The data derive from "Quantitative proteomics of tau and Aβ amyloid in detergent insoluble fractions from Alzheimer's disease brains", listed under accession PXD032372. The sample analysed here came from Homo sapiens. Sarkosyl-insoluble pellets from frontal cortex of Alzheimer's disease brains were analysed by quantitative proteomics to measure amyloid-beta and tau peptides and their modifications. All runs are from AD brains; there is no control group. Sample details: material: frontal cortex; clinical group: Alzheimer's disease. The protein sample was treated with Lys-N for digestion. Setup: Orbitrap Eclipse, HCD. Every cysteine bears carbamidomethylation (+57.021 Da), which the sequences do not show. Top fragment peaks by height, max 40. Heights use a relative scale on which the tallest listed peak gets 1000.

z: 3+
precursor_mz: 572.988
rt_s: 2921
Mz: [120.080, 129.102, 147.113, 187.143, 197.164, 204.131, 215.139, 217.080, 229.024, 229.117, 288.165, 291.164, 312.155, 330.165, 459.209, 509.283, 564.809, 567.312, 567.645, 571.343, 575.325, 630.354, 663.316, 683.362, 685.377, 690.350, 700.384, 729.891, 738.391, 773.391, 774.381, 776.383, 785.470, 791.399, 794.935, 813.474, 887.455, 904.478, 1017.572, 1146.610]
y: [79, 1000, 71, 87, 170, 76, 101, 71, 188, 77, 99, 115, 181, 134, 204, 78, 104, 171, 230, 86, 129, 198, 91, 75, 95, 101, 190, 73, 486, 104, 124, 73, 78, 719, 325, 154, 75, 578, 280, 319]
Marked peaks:
y(1) +K	147.11
y(2) +G	204.13
y(3) +S	291.16
y(5) +RQ	575.33
y(5)^2	288.17
y(6) +D	690.35
y(7) +T	791.40
y(8) +I	904.48
y(9) +I	1017.57
y(9)^2	509.28
y(10) +E	1146.61
y(11)^2 +I	630.35
y(13)^2 +DT	738.39
y(14)^2 +I	794.94
b(5)	571.34
b(6) +E	700.38
b(7) +I	813.47
y(1)-H2O	129.10
y(7)-H2O	773.39
y(7)-NH3	774.38
y(8)-NH3	887.46
y(10)-H2O^2	564.81
b(6)-NH3	683.36
a(7)	785.47
precursor-NH3^3	567.31
int(TI-CO)	187.14
int(TI)	215.14
int(DT)	217.08
int(ID)	229.12
int(IDT-H2O)	312.16
int(IDT)	330.17
int(DTIE)	459.21
precursor-NH3^3 iso1	567.65
Putative peptide: KIDTIEIITDRQSGK
Certainty: 0.99
Calculated monoisotopic mass: 1715.9418 Da
Matched intensity: 90%
Cleavages seen: 12 of 14
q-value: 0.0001